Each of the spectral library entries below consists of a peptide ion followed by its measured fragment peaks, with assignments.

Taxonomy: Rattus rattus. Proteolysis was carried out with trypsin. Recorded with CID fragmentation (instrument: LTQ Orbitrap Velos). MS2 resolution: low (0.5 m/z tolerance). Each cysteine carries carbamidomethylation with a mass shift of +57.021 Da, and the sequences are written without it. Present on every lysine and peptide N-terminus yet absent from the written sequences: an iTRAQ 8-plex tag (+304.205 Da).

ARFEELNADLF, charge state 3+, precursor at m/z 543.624
(166.09, 50) = y1
(279.27, 18) = y2
(447.34, 15)
(451.15, 34)
(469.40, 27) = b5++
(473.56, 16)
(488.87, 41)
(516.74, 19)
(583.06, 107) = b7++
(618.58, 70)
(676.12, 329) = b9++
(723.73, 21)
(732.68, 999) = b10++
(733.50, 18)
ID confidence: very strong